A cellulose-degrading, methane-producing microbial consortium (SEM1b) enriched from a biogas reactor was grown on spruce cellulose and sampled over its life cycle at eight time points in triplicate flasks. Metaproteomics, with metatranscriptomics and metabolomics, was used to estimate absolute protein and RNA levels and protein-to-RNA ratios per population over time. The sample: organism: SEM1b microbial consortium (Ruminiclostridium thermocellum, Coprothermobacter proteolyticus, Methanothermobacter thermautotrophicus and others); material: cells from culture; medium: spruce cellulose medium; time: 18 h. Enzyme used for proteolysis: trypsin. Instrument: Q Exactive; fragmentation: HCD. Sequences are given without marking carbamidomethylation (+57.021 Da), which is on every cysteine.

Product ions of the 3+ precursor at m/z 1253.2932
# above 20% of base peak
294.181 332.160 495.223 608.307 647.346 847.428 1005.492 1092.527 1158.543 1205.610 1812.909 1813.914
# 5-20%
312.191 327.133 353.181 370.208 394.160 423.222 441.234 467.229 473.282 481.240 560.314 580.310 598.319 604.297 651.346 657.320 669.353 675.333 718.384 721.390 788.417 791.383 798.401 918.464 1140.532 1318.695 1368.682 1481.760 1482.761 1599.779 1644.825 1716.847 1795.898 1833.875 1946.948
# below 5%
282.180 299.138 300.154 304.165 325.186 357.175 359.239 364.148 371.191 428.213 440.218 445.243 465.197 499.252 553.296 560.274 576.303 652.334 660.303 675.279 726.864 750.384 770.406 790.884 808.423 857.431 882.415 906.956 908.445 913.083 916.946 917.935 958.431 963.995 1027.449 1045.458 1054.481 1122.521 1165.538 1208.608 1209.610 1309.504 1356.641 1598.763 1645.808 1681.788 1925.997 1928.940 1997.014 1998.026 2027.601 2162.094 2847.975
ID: ELGAQVAECSLPLTEYAIPAYYIISSAEASSNLAR, 99%
Modified residues: only the fixed ones; Molecular formula: C166H261N41O56S; Error: +0.6 ppm; Intensity explained: 85%; Backbone bonds with an ion: 27 of 34; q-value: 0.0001; From protein: Glutamyl-tRNA(Gln) amidotransferase subunit A (gatA, A3DE85); Location: 289-323; Species: Acetivibrio thermocellus; Observed mass: 3756.858 Da
Annotation: 359.239 -> y3; 473.282 -> y4; 560.314 -> y5; 647.346 -> y6; 718.384 -> y7; 847.428 -> y8; 918.464 -> y9; 1005.492 -> y10; 1092.527 -> y11; 1205.610 -> y12; 1318.695 -> y13; 1481.760 -> y14; 1644.825 -> y15; 1812.909 -> y17; 906.956 -> y17²⁺; 1925.997 -> y18; 1997.014 -> y19; 300.154 -> b3; 371.191 -> b4; 499.252 -> b5; 598.319 -> b6; 669.353 -> b7; 798.401 -> b8; 958.431 -> b9; 1045.458 -> b10; 1158.543 -> b11; 1368.682 -> b13; 1598.763 -> b15; 1795.898 -> y17-NH3; 353.181 -> b4-H2O; 481.240 -> b5-H2O; 580.310 -> b6-H2O; 651.346 -> b7-H2O; 652.334 -> b7-NH3; 1027.449 -> b10-H2O; 1140.532 -> b11-H2O; 1928.940 -> b18-NH3; 770.406 -> a8; 282.180 -> int. AIP; 294.181 -> int. PLT-H2O; 299.138 -> int. YY-CO; 312.191 -> int. PLT; 327.133 -> int. YY; 332.160 -> int. PAY; 364.148 -> int. EYA; 370.208 -> int. LGAQ; 394.160 -> int. TEY; 428.213 -> int. QVAE; 440.218 -> int. YYI; 441.234 -> int. PLTE; 445.243 -> int. YAIP; 465.197 -> int. TEYA; 495.223 -> int. PAYY; 604.297 -> int. PLTEY; 608.307 -> int. PAYYI; 675.333 -> int. PLTEYA; 721.390 -> int. PAYYII; 1482.761 -> y14 13C; 1599.779 -> b15 13C; 1813.914 -> y17 13C; 1998.026 -> y19 13C